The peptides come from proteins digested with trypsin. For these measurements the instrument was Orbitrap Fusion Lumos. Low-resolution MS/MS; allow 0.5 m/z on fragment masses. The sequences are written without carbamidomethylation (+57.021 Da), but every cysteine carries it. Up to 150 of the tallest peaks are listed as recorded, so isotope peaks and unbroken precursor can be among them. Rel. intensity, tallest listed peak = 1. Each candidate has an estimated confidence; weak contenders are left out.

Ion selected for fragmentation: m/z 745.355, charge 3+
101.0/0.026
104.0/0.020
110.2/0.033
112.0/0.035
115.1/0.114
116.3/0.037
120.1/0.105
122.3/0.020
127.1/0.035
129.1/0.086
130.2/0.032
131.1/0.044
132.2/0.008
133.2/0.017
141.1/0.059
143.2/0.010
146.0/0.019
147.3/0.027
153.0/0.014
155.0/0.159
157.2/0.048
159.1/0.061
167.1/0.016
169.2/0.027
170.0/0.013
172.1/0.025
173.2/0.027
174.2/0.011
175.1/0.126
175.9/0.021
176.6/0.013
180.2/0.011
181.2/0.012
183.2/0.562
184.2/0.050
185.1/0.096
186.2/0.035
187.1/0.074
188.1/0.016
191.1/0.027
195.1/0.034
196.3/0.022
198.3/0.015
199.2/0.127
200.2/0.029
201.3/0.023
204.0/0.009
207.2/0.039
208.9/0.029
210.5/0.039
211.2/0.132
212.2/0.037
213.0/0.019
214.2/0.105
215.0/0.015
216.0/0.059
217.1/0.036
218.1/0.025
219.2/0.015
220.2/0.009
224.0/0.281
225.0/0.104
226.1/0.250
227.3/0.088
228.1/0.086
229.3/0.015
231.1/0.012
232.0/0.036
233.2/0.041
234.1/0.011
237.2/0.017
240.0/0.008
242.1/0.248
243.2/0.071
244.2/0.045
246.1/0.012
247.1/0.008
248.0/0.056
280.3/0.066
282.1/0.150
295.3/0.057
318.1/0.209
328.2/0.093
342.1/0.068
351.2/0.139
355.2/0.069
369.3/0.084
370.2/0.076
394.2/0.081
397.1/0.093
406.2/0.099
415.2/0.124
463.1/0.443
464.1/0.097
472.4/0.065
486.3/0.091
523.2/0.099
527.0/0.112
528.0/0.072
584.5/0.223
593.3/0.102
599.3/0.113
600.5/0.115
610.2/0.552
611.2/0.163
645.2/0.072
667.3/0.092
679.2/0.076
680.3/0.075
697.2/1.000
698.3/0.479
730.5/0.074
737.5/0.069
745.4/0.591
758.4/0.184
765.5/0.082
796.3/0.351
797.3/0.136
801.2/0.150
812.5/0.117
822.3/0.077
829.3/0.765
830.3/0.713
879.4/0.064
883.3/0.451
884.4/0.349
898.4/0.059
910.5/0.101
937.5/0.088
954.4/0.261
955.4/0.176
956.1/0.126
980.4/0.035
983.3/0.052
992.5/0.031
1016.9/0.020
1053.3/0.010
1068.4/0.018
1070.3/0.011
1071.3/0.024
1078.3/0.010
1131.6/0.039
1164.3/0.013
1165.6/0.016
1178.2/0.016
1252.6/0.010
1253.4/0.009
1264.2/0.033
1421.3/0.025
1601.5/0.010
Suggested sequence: DDERELAPGSPIASVSFGACR (confidence 99%)
Modified residues: only the fixed ones | Share of listed intensity explained: 41% | Bonds covered: 13 of 20 | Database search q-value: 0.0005 | Observed mass: 2233.043 Da
Fragment matches:
imm(F): 120.1
y1: 175.1
y4^2: 232.0
y2-NH3: 318.1
y3: 406.2
b7^2: 415.2
y4: 463.1
y4 isotope: 464.1
b11^2: 584.5
y5: 610.2
y5 isotope: 611.2
b5: 645.2
b13-H2O^2: 667.3
y6-H2O: 679.2
y6: 697.2
y6 isotope: 698.3
b6: 758.4
y7: 796.3
y7 isotope: 797.3
b7: 829.3
y8: 883.3
y9: 954.4
y9 isotope: 955.4
b9: 983.3